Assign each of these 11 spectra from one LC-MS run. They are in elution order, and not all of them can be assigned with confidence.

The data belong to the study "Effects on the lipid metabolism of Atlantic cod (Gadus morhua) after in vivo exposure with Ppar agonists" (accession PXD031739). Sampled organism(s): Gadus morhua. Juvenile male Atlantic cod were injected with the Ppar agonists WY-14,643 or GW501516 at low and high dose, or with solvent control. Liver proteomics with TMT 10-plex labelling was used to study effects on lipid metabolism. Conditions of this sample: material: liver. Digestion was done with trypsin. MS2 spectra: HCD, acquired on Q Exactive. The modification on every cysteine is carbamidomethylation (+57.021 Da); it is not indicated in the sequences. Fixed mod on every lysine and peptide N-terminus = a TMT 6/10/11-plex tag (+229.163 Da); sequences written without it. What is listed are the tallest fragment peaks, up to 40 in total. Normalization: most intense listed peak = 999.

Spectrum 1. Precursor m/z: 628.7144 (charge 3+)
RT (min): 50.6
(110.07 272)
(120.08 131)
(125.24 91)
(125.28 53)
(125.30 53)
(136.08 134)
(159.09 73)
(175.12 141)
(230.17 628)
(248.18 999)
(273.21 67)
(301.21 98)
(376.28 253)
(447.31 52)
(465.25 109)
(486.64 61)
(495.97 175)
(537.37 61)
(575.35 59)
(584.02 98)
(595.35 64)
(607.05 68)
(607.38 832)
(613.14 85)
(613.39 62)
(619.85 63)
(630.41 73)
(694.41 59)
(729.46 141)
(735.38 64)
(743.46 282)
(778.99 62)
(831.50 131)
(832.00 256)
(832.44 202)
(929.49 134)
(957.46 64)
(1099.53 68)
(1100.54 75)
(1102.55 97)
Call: none found

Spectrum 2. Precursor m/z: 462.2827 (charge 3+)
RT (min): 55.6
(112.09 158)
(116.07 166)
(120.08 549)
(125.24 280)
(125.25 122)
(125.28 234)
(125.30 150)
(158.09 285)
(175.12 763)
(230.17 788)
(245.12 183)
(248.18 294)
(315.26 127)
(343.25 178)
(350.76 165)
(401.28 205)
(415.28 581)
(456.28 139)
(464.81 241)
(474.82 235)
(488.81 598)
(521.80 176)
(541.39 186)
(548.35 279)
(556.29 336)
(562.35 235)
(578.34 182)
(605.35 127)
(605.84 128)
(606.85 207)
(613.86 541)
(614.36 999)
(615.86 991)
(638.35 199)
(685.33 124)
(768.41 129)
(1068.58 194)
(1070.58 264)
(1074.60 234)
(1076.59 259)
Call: LKEFFSR
Match probability: 0.95
Precursor mass error: -1.3 ppm
Peak identities:
(112.09 158) imm. R-NH3
(116.07 166) unassigned
(120.08 549) imm. F
(125.24 280) unassigned
(125.25 122) unassigned
(125.28 234) unassigned
(125.30 150) unassigned
(158.09 285) y1-NH3
(175.12 763) y1
(230.17 788) cleaved tag
(245.12 183) y2-NH3
(248.18 294) unassigned
(315.26 127) a1
(343.25 178) b1
(350.76 165) b2 2+
(401.28 205) unassigned
(415.28 581) b3 2+
(456.28 139) prec-H2O 3+
(464.81 241) unassigned
(474.82 235) unassigned
(488.81 598) b4 2+
(521.80 176) y6 2+
(541.39 186) unassigned
(548.35 279) unassigned
(556.29 336) y4
(562.35 235) b5 2+
(578.34 182) unassigned
(605.35 127) unassigned
(605.84 128) unassigned
(606.85 207) unassigned
(613.86 541) unassigned
(614.36 999) unassigned
(615.86 991) unassigned
(638.35 199) unassigned
(685.33 124) y5
(768.41 129) unassigned
(1068.58 194) unassigned
(1070.58 264) unassigned
(1074.60 234) unassigned
(1076.59 259) unassigned

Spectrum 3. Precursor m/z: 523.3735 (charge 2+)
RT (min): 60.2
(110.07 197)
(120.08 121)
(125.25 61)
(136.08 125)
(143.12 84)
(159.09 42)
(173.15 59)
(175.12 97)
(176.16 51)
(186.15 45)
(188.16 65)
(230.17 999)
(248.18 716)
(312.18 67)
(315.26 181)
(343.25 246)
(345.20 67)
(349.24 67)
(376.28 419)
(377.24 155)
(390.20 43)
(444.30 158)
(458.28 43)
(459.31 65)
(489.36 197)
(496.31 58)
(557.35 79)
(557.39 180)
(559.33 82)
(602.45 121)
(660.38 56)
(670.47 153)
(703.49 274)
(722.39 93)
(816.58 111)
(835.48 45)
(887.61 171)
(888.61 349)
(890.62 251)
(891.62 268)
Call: not identified

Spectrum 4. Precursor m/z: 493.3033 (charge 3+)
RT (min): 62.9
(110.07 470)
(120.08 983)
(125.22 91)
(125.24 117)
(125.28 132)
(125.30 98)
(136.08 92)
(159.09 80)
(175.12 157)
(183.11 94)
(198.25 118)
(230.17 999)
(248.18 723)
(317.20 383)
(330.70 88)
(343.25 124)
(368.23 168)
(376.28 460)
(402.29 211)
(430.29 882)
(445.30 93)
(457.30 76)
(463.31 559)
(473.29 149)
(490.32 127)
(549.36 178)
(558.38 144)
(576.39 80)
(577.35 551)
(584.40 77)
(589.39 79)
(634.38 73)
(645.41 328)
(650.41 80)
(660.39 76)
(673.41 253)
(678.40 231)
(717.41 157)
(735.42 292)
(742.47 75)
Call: unidentified

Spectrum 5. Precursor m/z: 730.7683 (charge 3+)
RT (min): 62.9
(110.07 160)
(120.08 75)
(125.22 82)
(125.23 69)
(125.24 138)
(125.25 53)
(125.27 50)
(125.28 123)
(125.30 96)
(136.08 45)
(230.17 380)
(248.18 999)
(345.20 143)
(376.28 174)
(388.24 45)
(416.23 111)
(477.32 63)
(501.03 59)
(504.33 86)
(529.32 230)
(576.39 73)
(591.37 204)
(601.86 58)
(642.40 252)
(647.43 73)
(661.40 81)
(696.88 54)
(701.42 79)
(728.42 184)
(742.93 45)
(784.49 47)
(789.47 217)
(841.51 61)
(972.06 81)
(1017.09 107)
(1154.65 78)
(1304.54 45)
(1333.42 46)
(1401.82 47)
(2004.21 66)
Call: QLM(ox)RTLTLFLHSQK
Match probability: 0.90
Precursor mass error: +3.2 ppm
Peak identities:
(110.07 160) imm. H
(120.08 75) imm. F
(125.22 82) unassigned
(125.23 69) unassigned
(125.24 138) unassigned
(125.25 53) unassigned
(125.27 50) unassigned
(125.28 123) unassigned
(125.30 96) unassigned
(136.08 45) unassigned
(230.17 380) cleaved tag
(248.18 999) unassigned
(345.20 143) unassigned
(376.28 174) y1
(388.24 45) unassigned
(416.23 111) unassigned
(477.32 63) unassigned
(501.03 59) unassigned
(504.33 86) y2
(529.32 230) unassigned
(576.39 73) unassigned
(591.37 204) y3
(601.86 58) b8 2+
(642.40 252) unassigned
(647.43 73) unassigned
(661.40 81) unassigned
(696.88 54) unassigned
(701.42 79) unassigned
(728.42 184) y4
(742.93 45) unassigned
(784.49 47) unassigned
(789.47 217) unassigned
(841.51 61) y5
(972.06 81) unassigned
(1017.09 107) unassigned
(1154.65 78) unassigned
(1304.54 45) unassigned
(1333.42 46) unassigned
(1401.82 47) unassigned
(2004.21 66) unassigned

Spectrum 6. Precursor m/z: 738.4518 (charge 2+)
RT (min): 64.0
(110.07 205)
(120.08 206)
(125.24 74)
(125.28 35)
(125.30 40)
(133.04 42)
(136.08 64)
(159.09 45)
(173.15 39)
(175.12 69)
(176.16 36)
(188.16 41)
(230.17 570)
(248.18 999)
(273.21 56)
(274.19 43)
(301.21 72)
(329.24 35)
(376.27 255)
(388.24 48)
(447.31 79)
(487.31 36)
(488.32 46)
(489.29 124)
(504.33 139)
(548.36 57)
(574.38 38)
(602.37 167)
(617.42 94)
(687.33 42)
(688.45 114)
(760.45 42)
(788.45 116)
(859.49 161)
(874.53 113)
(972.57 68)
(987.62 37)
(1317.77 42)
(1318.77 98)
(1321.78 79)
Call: ASTLDGVNLK
Match probability: 0.45
Peak identities:
(110.07 205) unassigned
(120.08 206) unassigned
(125.24 74) unassigned
(125.28 35) unassigned
(125.30 40) unassigned
(133.04 42) unassigned
(136.08 64) unassigned
(159.09 45) unassigned
(173.15 39) unassigned
(175.12 69) unassigned
(176.16 36) unassigned
(188.16 41) unassigned
(230.17 570) cleaved tag
(248.18 999) unassigned
(273.21 56) a1
(274.19 43) unassigned
(301.21 72) b1
(329.24 35) unassigned
(376.27 255) y1
(388.24 48) b2
(447.31 79) unassigned
(487.31 36) unassigned
(488.32 46) unassigned
(489.29 124) b3
(504.33 139) unassigned
(548.36 57) unassigned
(574.38 38) a4
(602.37 167) b4
(617.42 94) unassigned
(687.33 42) unassigned
(688.45 114) unassigned
(760.45 42) unassigned
(788.45 116) unassigned
(859.49 161) unassigned
(874.53 113) unassigned
(972.57 68) unassigned
(987.62 37) unassigned
(1317.77 42) unassigned
(1318.77 98) unassigned
(1321.78 79) unassigned

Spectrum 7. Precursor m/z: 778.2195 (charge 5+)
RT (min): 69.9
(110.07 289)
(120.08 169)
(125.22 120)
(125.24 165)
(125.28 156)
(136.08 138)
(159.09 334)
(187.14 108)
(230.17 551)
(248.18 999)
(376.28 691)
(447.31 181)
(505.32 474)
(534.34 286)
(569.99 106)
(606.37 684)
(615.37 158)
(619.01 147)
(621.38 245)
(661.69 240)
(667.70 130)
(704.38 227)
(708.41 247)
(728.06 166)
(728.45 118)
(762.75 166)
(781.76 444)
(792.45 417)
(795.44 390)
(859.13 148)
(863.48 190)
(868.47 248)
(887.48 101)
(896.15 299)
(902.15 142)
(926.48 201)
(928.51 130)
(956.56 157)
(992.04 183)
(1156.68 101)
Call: no reliable match

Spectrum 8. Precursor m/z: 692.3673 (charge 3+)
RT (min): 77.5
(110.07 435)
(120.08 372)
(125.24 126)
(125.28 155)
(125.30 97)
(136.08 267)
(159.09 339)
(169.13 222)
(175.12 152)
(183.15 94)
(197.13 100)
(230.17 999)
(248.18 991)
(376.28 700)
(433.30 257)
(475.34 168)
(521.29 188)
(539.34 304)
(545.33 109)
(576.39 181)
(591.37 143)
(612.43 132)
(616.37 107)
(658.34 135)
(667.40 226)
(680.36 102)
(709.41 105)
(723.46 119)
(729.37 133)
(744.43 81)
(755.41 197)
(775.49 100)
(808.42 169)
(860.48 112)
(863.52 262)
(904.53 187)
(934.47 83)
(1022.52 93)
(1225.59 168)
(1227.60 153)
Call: M(ox)VGFAGWSMPVQYK
Match probability: 0.90
Precursor mass error: +0.7 ppm
Peak identities:
(110.07 435) unassigned
(120.08 372) imm. F
(125.24 126) unassigned
(125.28 155) unassigned
(125.30 97) unassigned
(136.08 267) imm. Y
(159.09 339) imm. W
(169.13 222) unassigned
(175.12 152) unassigned
(183.15 94) unassigned
(197.13 100) unassigned
(230.17 999) cleaved tag
(248.18 991) unassigned
(376.28 700) y1
(433.30 257) unassigned
(475.34 168) unassigned
(521.29 188) unassigned
(539.34 304) y2
(545.33 109) unassigned
(576.39 181) unassigned
(591.37 143) unassigned
(612.43 132) unassigned
(616.37 107) b4-CH4SO
(658.34 135) unassigned
(667.40 226) y3
(680.36 102) b4
(709.41 105) unassigned
(723.46 119) unassigned
(729.37 133) unassigned
(744.43 81) b6-CH4SO
(755.41 197) unassigned
(775.49 100) unassigned
(808.42 169) b6
(860.48 112) unassigned
(863.52 262) y5
(904.53 187) unassigned
(934.47 83) unassigned
(1022.52 93) unassigned
(1225.59 168) unassigned
(1227.60 153) unassigned

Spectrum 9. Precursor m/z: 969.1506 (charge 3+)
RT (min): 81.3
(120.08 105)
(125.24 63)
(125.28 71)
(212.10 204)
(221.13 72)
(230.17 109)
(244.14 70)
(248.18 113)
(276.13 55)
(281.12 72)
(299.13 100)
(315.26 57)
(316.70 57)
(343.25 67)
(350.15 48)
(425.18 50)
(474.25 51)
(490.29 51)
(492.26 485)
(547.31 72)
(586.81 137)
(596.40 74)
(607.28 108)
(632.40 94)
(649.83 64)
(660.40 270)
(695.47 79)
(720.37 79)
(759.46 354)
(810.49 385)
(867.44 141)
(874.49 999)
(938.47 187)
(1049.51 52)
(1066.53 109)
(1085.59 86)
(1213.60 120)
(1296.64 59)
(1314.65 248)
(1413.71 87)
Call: no peptide assigned

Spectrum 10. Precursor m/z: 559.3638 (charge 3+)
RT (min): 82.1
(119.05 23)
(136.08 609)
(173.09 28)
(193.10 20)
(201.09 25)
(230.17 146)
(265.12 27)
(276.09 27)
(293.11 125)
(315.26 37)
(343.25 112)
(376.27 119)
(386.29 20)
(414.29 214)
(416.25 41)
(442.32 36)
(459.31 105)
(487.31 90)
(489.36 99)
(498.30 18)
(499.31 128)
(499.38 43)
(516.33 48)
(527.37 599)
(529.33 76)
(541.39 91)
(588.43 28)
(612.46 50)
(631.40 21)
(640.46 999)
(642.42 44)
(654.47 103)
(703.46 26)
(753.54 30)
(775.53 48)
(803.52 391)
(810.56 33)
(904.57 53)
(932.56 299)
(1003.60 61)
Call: LVVLVGYDVIK
Match probability: 0.99
Precursor mass error: +0.4 ppm
Peak identities:
(119.05 23) unassigned
(136.08 609) imm. Y
(173.09 28) unassigned
(193.10 20) unassigned
(201.09 25) unassigned
(230.17 146) cleaved tag
(265.12 27) unassigned
(276.09 27) unassigned
(293.11 125) unassigned
(315.26 37) a1
(343.25 112) b1
(376.27 119) y1
(386.29 20) unassigned
(414.29 214) unassigned
(416.25 41) unassigned
(442.32 36) b2
(459.31 105) unassigned
(487.31 90) unassigned
(489.36 99) y2
(498.30 18) unassigned
(499.31 128) unassigned
(499.38 43) unassigned
(516.33 48) unassigned
(527.37 599) unassigned
(529.33 76) unassigned
(541.39 91) b3
(588.43 28) y3
(612.46 50) unassigned
(631.40 21) unassigned
(640.46 999) unassigned
(642.42 44) unassigned
(654.47 103) b4
(703.46 26) y4
(753.54 30) b5
(775.53 48) unassigned
(803.52 391) unassigned
(810.56 33) b6
(904.57 53) unassigned
(932.56 299) unassigned
(1003.60 61) unassigned

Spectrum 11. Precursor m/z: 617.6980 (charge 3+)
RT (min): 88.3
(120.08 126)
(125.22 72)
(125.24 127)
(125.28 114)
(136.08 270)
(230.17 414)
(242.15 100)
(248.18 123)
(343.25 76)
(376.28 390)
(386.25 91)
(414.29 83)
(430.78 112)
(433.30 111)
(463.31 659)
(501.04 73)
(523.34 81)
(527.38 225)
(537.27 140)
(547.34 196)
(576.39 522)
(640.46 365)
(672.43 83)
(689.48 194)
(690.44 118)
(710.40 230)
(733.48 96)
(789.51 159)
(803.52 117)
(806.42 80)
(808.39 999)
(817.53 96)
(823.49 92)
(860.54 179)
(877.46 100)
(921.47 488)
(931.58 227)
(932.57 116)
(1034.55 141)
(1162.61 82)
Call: FCVGDIIQIISK
Match probability: 0.99
Precursor mass error: -1.1 ppm
Peak identities:
(120.08 126) imm. F
(125.22 72) unassigned
(125.24 127) unassigned
(125.28 114) unassigned
(136.08 270) unassigned
(230.17 414) cleaved tag
(242.15 100) IQ internal
(248.18 123) unassigned
(343.25 76) unassigned
(376.28 390) y1
(386.25 91) unassigned
(414.29 83) unassigned
(430.78 112) unassigned
(433.30 111) unassigned
(463.31 659) y2
(501.04 73) unassigned
(523.34 81) unassigned
(527.38 225) unassigned
(537.27 140) b2
(547.34 196) unassigned
(576.39 522) y3
(640.46 365) unassigned
(672.43 83) unassigned
(689.48 194) y4
(690.44 118) unassigned
(710.40 230) unassigned
(733.48 96) unassigned
(789.51 159) unassigned
(803.52 117) unassigned
(806.42 80) unassigned
(808.39 999) b5
(817.53 96) y5
(823.49 92) unassigned
(860.54 179) unassigned
(877.46 100) unassigned
(921.47 488) b6
(931.58 227) unassigned
(932.57 116) unassigned
(1034.55 141) b7
(1162.61 82) b8